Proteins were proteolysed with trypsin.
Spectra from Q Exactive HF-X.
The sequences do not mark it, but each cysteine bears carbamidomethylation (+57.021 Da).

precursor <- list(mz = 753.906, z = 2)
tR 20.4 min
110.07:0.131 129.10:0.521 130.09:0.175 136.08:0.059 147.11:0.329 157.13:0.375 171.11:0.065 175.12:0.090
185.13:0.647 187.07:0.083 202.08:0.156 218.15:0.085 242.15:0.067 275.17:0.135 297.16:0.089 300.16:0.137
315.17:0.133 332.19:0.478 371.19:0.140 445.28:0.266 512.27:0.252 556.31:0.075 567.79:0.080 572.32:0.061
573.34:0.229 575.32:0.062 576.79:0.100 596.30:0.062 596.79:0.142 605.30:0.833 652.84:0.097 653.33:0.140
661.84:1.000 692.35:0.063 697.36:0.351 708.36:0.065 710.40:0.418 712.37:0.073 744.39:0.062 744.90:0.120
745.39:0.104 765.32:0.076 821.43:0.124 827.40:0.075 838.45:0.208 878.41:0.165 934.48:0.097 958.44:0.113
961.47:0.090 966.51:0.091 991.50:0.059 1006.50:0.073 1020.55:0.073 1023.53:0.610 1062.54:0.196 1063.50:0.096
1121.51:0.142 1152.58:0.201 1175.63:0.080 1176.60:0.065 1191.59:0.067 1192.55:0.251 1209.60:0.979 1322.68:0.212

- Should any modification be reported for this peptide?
  Nope.

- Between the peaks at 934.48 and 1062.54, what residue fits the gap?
  Spacing 128.06 -> glutamine (Q), residue mass 128.06.

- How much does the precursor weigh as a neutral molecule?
  Computed: 1505.797 Da. Method: (m/z − 1.00728) × 2.

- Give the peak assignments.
  110.07 [immonium H]; 129.10 [y1-H2O]; 130.09 [y1-NH3]; 147.11 [y1]; 157.13 [a2]; 171.11 [int(IG)]; 185.13 [b2]; 187.07 [int(GE)]; 218.15 [y2]; 242.15 [int(QL)]; 275.17 [y3]; 300.16 [int(IGE)]; 315.17 [y4-NH3]; 332.19 [y4]; 371.19 [int(AIGE)]; 445.28 [y5]; 512.27 [y10^2]; 556.31 [y6-NH3]; 567.79 [y11-H2O^2]; 573.34 [y6]; 576.79 [y11^2]; 596.30 [y12-H2O^2]; 596.79 [y12-NH3^2]; 605.30 [y12^2]; 652.84 [y13-H2O^2]; 653.33 [y13-NH3^2]; 661.84 [y13^2]; 697.36 [y14^2]; 710.40 [y7]; 744.90 [precursor-H2O^2]; 745.39 [precursor-NH3^2]; 821.43 [y8-NH3]; 838.45 [y8]; 934.48 [b9]; 966.51 [y9]; 1006.50 [y10-NH3]; 1023.53 [y10]; 1062.54 [b10]; 1152.58 [y11]; 1191.59 [y12-H2O]; 1209.60 [y12]; 1322.68 [y13]

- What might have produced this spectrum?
  LAIGEGQQHQLGGAK (0.99)
Another precursor seems to contribute: NSIAYMDHASGNVK [z=2] - 202.08 [b2]; 575.32 [y6]; 712.37 [y7]; 827.40 [y8]; 958.44 [y9]; 1121.51 [y10]